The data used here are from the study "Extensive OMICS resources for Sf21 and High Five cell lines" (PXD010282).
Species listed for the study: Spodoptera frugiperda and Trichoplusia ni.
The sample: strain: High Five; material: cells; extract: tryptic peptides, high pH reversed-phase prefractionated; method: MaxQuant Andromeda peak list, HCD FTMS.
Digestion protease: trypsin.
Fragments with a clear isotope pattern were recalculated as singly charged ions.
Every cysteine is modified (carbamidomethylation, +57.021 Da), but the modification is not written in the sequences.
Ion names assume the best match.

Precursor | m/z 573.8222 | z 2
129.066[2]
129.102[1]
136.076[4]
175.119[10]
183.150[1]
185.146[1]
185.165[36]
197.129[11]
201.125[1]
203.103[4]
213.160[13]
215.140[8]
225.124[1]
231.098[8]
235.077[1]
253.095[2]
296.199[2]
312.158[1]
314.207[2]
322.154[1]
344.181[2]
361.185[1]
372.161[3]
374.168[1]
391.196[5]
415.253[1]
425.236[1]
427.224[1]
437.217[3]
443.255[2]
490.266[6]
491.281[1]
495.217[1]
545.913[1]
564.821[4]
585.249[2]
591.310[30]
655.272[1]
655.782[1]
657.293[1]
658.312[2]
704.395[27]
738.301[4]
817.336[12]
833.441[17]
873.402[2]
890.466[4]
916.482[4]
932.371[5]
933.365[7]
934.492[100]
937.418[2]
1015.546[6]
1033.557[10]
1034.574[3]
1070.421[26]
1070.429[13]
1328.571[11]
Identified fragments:
m/z 175.119: y1 +R
m/z 391.196: y3 +SE
m/z 490.266: y4 +V
m/z 591.310: y5 +T
m/z 704.395: y6 +I
m/z 833.441: y7 +E
m/z 934.492: y8 +T
m/z 1033.557: y9 +V
m/z 213.160: b2 +IV
m/z 314.207: b3 +T
m/z 443.255: b4 +E
m/z 374.168: y3-17
m/z 344.181: y6-17(2+)
m/z 916.482: y8-18
m/z 1015.546: y9-18
m/z 296.199: b3-18
m/z 425.236: b4-18
m/z 185.165: a2
m/z 564.821: precursor-18(2+)
m/z 197.129: internal-IT-18
m/z 201.125: internal-VT
m/z 203.103: internal-TE-28
m/z 215.140: internal-IT
m/z 231.098: internal-TE
Matches:
1) IVTEITVSER (prob. 99%)
Mods: none; Calculated monoisotopic mass: 1145.6292 Da; Share of listed intensity explained: 71%; Cleavages seen: 8 of 9; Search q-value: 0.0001; Source protein: Titin homolog (LOC113500926, A0A7E5WB68)